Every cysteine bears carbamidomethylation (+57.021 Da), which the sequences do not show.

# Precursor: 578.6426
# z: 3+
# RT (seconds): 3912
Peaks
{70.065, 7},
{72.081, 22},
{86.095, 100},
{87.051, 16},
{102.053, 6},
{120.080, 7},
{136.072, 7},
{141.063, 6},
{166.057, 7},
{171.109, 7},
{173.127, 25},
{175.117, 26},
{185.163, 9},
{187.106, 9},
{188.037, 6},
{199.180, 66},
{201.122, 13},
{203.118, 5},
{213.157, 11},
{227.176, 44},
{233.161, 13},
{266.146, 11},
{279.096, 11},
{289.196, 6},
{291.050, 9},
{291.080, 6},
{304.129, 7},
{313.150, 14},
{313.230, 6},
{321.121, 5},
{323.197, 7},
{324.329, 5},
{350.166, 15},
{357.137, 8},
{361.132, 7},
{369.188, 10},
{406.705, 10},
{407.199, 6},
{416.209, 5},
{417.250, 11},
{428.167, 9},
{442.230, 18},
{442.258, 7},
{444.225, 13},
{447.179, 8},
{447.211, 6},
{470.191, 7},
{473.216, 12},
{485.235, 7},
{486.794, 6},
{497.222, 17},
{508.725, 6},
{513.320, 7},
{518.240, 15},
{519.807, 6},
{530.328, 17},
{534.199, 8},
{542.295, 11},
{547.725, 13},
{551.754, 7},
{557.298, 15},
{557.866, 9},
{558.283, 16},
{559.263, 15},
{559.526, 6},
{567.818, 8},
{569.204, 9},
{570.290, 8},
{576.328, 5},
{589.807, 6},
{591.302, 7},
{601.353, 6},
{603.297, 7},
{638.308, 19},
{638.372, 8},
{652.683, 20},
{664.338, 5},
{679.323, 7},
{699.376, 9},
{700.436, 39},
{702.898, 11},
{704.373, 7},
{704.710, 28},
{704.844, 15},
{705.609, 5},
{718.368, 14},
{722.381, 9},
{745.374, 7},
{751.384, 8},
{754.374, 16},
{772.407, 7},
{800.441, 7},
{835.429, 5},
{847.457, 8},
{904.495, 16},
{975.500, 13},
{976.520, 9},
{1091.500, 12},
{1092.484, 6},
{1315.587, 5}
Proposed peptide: LISDATASAGM[Oxidation]GLIELR (0.99)
Modified residues: oxidation on M11
Formula: C73H128N20O26S
Residues the ladder does not order: S3-A9, E15-L16
Matched peaks:
- 175.117: y1
- 417.250: y3
- 530.328: y4
- 700.436: y6
- 847.457: y7
- 904.495: y8
- 754.374: y15²⁺
- 227.176: b2
- 1091.500: b12
- 745.374: y15-H2O²⁺
- 199.180: a2
- 86.095: L/I immonium
- 102.053: E immonium

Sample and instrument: The sample analysed here came from Morus alba. Sample conditions: material: suspension culture cells; extract: total protein, phenol extraction, tryptic digest. Proteins were proteolysed with trypsin. Instrument = 6550 iFunnel Q-TOF LC/MS; fragmentation = CID.